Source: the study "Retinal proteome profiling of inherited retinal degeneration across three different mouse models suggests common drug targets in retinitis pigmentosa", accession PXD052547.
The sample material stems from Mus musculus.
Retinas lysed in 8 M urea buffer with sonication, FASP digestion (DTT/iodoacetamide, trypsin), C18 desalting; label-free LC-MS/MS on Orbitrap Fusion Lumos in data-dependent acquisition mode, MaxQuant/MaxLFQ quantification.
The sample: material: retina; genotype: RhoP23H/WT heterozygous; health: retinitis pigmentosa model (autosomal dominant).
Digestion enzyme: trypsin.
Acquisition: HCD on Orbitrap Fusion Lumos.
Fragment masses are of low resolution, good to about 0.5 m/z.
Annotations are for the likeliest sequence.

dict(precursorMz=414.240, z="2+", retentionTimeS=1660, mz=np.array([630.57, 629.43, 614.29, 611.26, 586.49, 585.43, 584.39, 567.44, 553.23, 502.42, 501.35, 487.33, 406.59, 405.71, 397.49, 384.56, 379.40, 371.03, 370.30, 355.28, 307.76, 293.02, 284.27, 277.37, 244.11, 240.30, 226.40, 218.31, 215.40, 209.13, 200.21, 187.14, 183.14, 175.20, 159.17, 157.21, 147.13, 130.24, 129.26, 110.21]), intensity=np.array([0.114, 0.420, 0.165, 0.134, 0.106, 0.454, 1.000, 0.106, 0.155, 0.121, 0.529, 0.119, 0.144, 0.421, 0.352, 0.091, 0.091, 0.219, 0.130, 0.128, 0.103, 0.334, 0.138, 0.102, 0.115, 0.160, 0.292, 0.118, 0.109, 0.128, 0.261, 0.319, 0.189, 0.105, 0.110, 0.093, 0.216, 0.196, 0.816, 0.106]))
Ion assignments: y1 +K 147.13 | y5 584.39 | y7^2+ +VG 371.03 | b2 +SV 187.14 | y1-H2O 129.26 | a2 159.17 | b3 or y2 244.11 | y5^2+ or b6^2+ 293.02 | y5-NH3 or b6-NH3 567.44 | y5 iso1 585.43
Sequence: SVGRPSPK
Probability: 80%
Alternatives: none found
Precursor neutral mass: 826.465 Da